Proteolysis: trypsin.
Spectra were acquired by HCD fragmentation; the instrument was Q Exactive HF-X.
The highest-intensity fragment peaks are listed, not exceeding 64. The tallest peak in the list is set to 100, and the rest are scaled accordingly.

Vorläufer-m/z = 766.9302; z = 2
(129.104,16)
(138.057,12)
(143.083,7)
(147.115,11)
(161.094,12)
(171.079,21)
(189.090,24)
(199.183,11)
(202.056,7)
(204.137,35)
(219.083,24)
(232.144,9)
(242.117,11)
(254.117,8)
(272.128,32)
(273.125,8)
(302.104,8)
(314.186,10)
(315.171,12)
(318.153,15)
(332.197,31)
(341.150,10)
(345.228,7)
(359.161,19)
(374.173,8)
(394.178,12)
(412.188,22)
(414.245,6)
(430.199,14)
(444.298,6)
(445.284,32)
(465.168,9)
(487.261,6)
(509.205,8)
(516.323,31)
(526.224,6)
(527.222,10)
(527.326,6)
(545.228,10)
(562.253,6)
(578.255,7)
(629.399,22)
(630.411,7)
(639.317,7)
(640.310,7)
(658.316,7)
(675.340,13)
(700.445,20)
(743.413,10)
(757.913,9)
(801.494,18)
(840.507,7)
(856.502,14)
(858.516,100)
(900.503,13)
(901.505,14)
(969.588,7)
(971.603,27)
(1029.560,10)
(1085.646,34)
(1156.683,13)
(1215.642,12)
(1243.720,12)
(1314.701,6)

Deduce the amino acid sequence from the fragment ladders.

In neutral form, the 2+ precursor at m/z 766.9302 has a mass of 1531.846 Da.

y-ion ladder, read starting at the C-terminus, from H2O plus a proton (19.018):
y1 147.115: +128.097 = K
y2 204.137: +57.022 = G
y3 332.197: +128.060 = Q
y4 445.284: +113.087 = L/I
y5 516.323: +71.039 = A
y7 700.445: +184.122 = a gap that fits A + L/I (order open)
y8 801.494: +101.049 = T
y9 858.516: +57.022 = G
y10 971.603: +113.087 = L/I
y11 1085.646: +114.043 = N
y12 1156.683: +71.037 = A
y13 1243.720: +87.037 = S
Final y -> MH+: 289.13 = an unread stretch

Take a proton (1.007) as the start and read the b series from the N-terminus:
b2 189.090: +188.083 = a gap that fits S + T (order open)
b(n) 562.253: +373.163 = an unread stretch
b(n) 675.340: +113.087 = L/I

Joining the ladders at b 189.090 and y 1243.720: 101.05 = T

Sequence with mass gaps: <gap 188.083>TSANLGT<gap 184.122>ALQGK. Leu and Ile weigh the same, so both are written L.

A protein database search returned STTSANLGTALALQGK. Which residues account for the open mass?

- ST: calculated 188.080, observed 188.083
- AL: calculated 184.121, observed 184.122
Whole peptide: calculated 1531.821 Da, measured 1531.846.

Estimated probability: 0.99
Fragment annotation: 129.104 (y(1)-H2O); 147.115 (y(1)); 161.094 (a(2)); 171.079 (b(2)-H2O); 189.090 (b(2)); 204.137 (y(2)); 272.128 (b(3)-H2O); 273.125 (SAN internal); 314.186 (y(3)-H2O); 315.171 (y(3)-NH3); 332.197 (y(3)); 359.161 (b(4)-H2O); 374.173 (TSAN internal); 430.199 (b(5)-H2O); 445.284 (y(4)); 516.323 (y(5)); 545.228 (b(6)-NH3); 562.253 (b(6)); 658.316 (b(7)-NH3); 675.340 (b(7)); 700.445 (y(7)); 801.494 (y(8)); 840.507 (y(9)-H2O); 858.516 (y(9)); 971.603 (y(10)); 1085.646 (y(11)); 1156.683 (y(12)); 1243.720 (y(13))